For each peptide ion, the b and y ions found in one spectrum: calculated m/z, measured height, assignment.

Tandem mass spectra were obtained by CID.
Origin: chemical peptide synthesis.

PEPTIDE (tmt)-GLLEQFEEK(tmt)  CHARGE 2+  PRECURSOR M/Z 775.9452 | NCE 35
287.192 30 b1
376.276 53 y1
400.276 62 b2
505.318 63 y2
513.360 59 b3
634.361 45 y3
642.402 100 b4
770.461 14 b5
781.429 23 y4
909.488 55 y5
917.529 30 b6
1038.531 62 y6
1046.572 61 b7
1151.615 45 y7
1175.615 45 b8
1264.699 12 y8

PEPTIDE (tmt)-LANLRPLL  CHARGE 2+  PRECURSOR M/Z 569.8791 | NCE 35
245.186 4 y2
342.239 22 y3
343.254 24 b1
398.756 4 y7^2
399.263 100 b5^2
414.291 16 b2
447.790 4 b6^2
498.340 5 y4
504.332 40 b7^2
528.334 29 b3
611.424 9 y5
641.418 25 b4
725.467 18 y6
796.504 47 y7
797.519 22 b5

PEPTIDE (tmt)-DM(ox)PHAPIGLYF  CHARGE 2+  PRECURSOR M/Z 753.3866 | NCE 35
329.150 4 y2
345.197 14 b1
399.194 13 b5^2
447.721 4 b6^2
459.248 1 y8^2
492.233 5 b2
499.255 2 y4
504.263 20 b7^2
507.774 2 y9^2
532.773 27 b8^2
581.292 1 y10^2
589.285 100 b3
612.339 4 y5
670.847 95 b10^2
709.392 35 y6
726.344 53 b4
780.429 13 y7
797.381 55 b5
917.488 26 y8
1007.518 4 b7
1014.541 4 y9
1064.540 1 b8
1161.576 2 y10
1177.624 4 b9

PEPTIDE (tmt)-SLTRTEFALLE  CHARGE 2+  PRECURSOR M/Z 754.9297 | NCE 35
261.145 2 y2
317.202 2 b1
394.745 1 b5^2
430.286 2 b2
445.266 4 y4
459.266 11 b6^2
489.766 7 y8^2
531.334 1 b3
532.801 5 b7^2
540.290 1 y9^2
568.319 37 b8^2
624.861 100 b9^2
681.403 88 b10^2
687.435 2 b4
917.525 3 b6
978.525 2 y8
1064.594 3 b7
1079.573 2 y9
1135.631 7 b8
1192.657 2 y10
1248.715 11 b9

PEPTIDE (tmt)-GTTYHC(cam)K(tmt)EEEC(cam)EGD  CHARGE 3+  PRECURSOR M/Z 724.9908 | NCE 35
395.208 17 b5^2
475.224 10 b6^2
480.139 14 y4
489.287 7 b3
609.182 43 y5
612.766 17 y8^2
652.350 81 b4
653.853 45 b7^2
692.782 64 y9^2
718.374 17 b8^2
761.311 24 y10^2
782.895 36 b9^2
789.409 17 b5
842.843 2 y11^2
847.416 100 b10^2
867.267 5 y7
927.432 19 b11^2
943.890 2 y13^2
949.440 2 b6
991.953 5 b12^2
1224.525 7 y8
1384.556 7 y9

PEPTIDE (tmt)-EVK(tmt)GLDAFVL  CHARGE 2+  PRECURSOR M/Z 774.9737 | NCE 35
359.213 2 b1
458.281 2 b2
493.326 4 b5^2
550.839 51 b6^2
586.358 13 b7^2
659.892 81 b8^2
709.426 100 b9^2
734.408 1 y7
815.539 1 b3
985.645 1 b5
1091.666 2 y8
1100.672 1 b6
1171.709 1 b7
1190.735 2 y9

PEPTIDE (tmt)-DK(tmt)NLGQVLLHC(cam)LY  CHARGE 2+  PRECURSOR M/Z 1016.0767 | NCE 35
345.197 7 b1
455.196 4 y3
551.789 1 y9^2
557.835 26 b6^2
592.255 29 y4
607.369 44 b7^2
663.911 71 b8^2
665.353 4 y11^2
702.455 4 b2
705.339 9 y5
720.453 100 b9^2
788.982 51 b10^2
816.498 11 b3
818.423 10 y6
843.982 21 y12^2
868.998 75 b11^2
917.491 9 y7
925.540 92 b12^2
929.582 14 b4
986.604 9 b5
1102.571 5 y9
1114.662 25 b6
1213.730 42 b7
1215.655 4 y10
1326.815 59 b8
1329.698 2 y11
1439.899 89 b9
1576.958 4 b10
1686.956 7 y12